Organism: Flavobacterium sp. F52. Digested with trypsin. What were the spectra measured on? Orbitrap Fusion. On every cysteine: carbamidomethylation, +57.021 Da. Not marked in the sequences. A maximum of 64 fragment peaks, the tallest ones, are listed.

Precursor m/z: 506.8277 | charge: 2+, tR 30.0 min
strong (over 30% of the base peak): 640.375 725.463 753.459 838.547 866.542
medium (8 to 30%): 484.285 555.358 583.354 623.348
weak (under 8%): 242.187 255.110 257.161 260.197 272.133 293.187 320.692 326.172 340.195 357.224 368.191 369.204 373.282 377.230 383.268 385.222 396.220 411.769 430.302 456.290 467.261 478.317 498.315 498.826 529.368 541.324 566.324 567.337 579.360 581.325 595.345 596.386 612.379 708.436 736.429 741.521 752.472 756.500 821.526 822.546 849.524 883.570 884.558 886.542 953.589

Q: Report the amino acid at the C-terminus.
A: Residue: lysine (K).

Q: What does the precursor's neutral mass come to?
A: 1011.641 Da; that is (m/z − 1.00728) times 2.

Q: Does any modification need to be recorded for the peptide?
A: Negative.

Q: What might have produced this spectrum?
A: RDLVVGLLK
Estimated confidence: high, 99%
Could also be: nothing close

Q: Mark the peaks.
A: 753.459: b(7) | 640.375: b(6) | 725.463: a(7) | 838.547: y(8)-H2O | 866.542: b(8) | 484.285: b(4) | 583.354: b(5) | 555.358: a(5) | 623.348: b(6)-NH3 | 260.197: y(2) | 612.379: a(6) | 430.302: y(4) | 736.429: b(7)-NH3 | 456.290: a(4) | 529.368: y(5) | 467.261: b(4)-NH3 | 498.315: parent-NH3²⁺ | 255.110: b(2)-NH3 | 272.133: b(2) | 566.324: b(5)-NH3 | 741.521: y(7) | 357.224: a(3) | 320.692: b(6)²⁺ | 377.230: b(7)²⁺ | 373.282: y(3) | 368.191: b(3)-NH3 | 385.222: b(3) | 242.187: y(2)-H2O | 849.524: b(8)-NH3

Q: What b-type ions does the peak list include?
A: b2, b3, b4, b5, b6, b7 and b8.

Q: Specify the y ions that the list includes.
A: y2, y3, y4, y5 and y7.

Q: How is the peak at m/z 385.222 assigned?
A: mz=385.222; ion=b(3); description=the first 3 residues (RDL), charge 1+

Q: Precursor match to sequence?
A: Calculated m/z: 506.8293; error: -3.2 ppm.